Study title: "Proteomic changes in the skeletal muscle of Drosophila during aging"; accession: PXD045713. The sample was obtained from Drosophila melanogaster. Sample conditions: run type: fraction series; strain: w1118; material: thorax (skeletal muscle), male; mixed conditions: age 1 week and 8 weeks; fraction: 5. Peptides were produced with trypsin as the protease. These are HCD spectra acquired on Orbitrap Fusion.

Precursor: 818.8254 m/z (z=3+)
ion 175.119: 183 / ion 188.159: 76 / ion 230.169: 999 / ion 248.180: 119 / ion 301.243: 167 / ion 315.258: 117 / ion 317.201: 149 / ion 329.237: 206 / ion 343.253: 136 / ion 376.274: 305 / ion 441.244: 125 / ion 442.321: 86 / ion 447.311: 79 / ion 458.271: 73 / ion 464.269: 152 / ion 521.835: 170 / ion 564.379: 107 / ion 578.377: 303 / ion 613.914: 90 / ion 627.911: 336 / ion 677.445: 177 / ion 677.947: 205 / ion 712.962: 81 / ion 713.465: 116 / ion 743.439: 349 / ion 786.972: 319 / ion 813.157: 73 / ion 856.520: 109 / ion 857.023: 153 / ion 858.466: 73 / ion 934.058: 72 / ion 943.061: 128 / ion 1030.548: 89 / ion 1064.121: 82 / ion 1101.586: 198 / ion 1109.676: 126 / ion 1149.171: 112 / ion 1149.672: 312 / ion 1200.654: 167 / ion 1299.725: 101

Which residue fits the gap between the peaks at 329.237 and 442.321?
A difference of 113.084 is observed; it matches leucine or isoleucine (L/I), residue mass 113.084.

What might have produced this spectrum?
[TMT6plex]-VLENK[TMT6plex]LVVATADATLPVSR
ID confidence: 0.99

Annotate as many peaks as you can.
y1	175.119
whole tag	230.169
a1	301.243
b1	329.237
y4-NH3	441.244
b2	442.321
y4	458.271
b5^2	521.835
b6^2	578.377
b7^2	627.911
b8^2	677.445
b8^2 13C	677.947
b9^2	712.962
b9^2 13C	713.465
y7	743.439
precursor-NH3^3	813.157
b12^2	856.520
b12^2 13C	857.023
y8	858.466
y10	1030.548
y11	1101.586
y12	1200.654
y13	1299.725

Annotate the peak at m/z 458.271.
Peak m/z 458.271 -> y4: the last 4 residues (PVSR), charge 1+.

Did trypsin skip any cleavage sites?
1 in total, after K5.

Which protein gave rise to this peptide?
AT02348p (UQCR-C2, Q9VV75), residues 36 to 54.